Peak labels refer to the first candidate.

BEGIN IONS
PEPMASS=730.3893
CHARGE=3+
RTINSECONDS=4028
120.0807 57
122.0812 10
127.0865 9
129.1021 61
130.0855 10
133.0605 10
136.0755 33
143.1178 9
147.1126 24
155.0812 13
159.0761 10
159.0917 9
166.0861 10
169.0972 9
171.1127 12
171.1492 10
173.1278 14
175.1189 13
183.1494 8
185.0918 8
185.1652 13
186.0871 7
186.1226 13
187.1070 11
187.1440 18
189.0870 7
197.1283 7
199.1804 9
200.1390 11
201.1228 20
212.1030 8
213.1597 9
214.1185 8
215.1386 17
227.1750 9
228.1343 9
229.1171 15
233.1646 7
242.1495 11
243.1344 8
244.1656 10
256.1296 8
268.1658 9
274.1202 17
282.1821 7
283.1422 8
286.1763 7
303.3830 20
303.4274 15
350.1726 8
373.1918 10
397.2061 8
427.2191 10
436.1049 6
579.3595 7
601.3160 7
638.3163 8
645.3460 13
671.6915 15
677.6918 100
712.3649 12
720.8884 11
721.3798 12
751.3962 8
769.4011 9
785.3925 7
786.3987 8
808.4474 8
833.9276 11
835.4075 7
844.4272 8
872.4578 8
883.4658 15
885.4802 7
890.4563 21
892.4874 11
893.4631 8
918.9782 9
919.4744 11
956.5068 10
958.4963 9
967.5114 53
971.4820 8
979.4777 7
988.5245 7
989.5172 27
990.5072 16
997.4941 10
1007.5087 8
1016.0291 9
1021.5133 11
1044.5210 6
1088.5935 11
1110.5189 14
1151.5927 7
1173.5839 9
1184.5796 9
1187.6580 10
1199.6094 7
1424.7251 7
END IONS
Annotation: immonium F (120.0807), y1-H2O (129.1021), y1-NH3 (130.0855), y1 (147.1126), b2 (159.0761), a3 (228.1343), b3 (256.1296), int PAV (268.1658), int PAVE (397.2061), y18+++ (677.6918), y13++ (769.4011), y6 (808.4474), y14++ (833.9276), y15++ (883.4658), b17++ (893.4631), y16++ (918.9782), y16++ iso1 (919.4744), y17-H2O++ (958.4963), b10 (967.5114), y18-NH3++ (1007.5087), y18++ (1016.0291), y9 (1151.5927), y12 (1424.7251)
ID: TGPPAVELTTADEVKEFKEK 0.90
Modifications: none
Theoretical neutral mass: 2188.1263 Da
Explained intensity: 36%
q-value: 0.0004

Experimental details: Protease used: trypsin. Fragmented by HCD.